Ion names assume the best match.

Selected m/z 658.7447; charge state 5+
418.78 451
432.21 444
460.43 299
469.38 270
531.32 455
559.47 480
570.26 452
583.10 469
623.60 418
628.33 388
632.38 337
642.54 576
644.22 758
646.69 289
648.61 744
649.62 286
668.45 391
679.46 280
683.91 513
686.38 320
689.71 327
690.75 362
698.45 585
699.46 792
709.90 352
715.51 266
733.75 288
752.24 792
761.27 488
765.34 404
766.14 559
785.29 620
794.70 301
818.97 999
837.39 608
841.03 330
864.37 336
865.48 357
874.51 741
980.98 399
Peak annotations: 432.21 is y4; 531.32 is y5; 668.45 is y6; 733.75 is y13^2; 841.03 is y15^2; 785.29 is y21^3; 818.97 is y22^3; 570.26 is b3; 699.46 is b4; 418.78 is b5^2; 469.38 is b6^2; 698.45 is b10^2; 980.98 is b15^2; 460.43 is b6-H2O^2
Likeliest peptide: (+229.16)-LQVEHTVTEEITDVDLVHAQIHVAEGR with a sodium ion in place of a proton (+21.982 Da); the site is not settled, probability 0.90
Protein: Pyruvate carboxylase, mitochondrial (PC, P11498) | Residues: 329-355 | Precursor neutral mass: 3288.687 Da

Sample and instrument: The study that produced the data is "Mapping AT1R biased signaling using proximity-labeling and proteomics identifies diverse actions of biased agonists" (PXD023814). This sample is of Homo sapiens origin. Conditions of this sample: material: cells (streptavidin-enriched proximity-labeled proteins); genotype: doxycycline-inducible AT1R-APEX overexpression; extract: biotin-streptavidin enrichment; method: TMT multiplexed labeling, Orbitrap. The protein sample was treated with trypsin for digestion. Tandem mass spectra were obtained by CID. The fragment scans are low resolution (about ±0.5 m/z).